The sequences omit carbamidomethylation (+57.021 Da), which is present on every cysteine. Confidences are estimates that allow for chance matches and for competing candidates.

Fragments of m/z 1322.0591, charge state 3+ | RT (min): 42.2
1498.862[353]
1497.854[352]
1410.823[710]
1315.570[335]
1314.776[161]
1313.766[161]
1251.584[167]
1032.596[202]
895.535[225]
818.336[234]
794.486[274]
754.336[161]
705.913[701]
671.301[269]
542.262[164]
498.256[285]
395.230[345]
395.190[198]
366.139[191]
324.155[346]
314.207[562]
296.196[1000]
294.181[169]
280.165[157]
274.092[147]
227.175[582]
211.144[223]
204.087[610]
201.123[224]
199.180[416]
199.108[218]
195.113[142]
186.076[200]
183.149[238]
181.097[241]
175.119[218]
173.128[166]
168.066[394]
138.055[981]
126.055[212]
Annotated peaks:
175.119: y1 +R
794.486: y8
895.535: y9 +T
1032.596: y10 +H
1313.766: y13 +PLA
1410.823: y14 +P
705.913: y14^2
1497.854: y15 +S
227.175: b2 +LL
314.207: b3 +S
296.196: b3-H2O
199.180: a2
173.128: int LS-CO
181.097: int PT-H2O
183.149: int LP-CO
195.113: int PP
199.108: int PT
201.123: int LS
211.144: int LP
324.155: int PPE
395.190: int PPEA
395.230: int SLPP
498.256: int PLTAD
542.262: int PPEAF
671.301: int PPEAFE
1314.776: y13 isotope
1498.862: y15 isotope
Peptide call: LLSLPPEAFEM[+15.9949]PLTADPTLTVTISPPLAHTGPGPVLVR [about even, 60%]; else something unlisted [about even, 40%]
Observed mass: 3963.155 Da

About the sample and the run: The biological material was derived from Homo sapiens. The sample: material: tumor-near breast tissue section; clinical group: breast adenocarcinoma; method: label-free LC-MS/MS, Q Exactive. The digestion used trypsin. The peptide ions were fragmented by HCD.